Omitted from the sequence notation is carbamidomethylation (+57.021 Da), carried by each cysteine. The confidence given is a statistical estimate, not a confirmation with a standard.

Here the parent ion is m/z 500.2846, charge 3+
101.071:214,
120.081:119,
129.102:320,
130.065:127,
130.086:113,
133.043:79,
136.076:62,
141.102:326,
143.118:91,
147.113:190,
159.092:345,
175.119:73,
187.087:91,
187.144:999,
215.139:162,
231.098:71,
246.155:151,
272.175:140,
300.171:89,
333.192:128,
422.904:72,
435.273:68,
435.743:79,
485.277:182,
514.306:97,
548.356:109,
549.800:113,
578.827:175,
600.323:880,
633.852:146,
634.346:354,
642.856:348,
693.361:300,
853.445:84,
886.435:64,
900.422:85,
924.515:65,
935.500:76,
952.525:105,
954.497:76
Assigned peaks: 147.113 [y1]; 333.192 [y2]; 514.306 [y8^2]; 578.827 [y9^2]; 642.856 [y10^2]; 215.139 [b2]; 129.102 [y1-18]; 130.086 [y1-17]; 633.852 [y10-18^2]; 634.346 [y10-17^2]; 187.144 [a2]; 272.175 [IW-28 internal]; 300.171 [IW internal]; 101.071 [Q immonium]; 159.092 [W immonium]
Ranking: {"TLQELTRPNIWK": "90%"}
Modifications: none
Mass error: +1.1 ppm
Share of listed intensity explained: 52%
Bonds covered: 5 of 11
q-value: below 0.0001
Precursor neutral mass: 1497.832 Da

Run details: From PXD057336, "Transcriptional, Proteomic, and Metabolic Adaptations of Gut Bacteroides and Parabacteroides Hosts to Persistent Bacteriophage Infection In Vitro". The digestion used trypsin. Fragmentation: HCD; instrument: Orbitrap Exploris 480.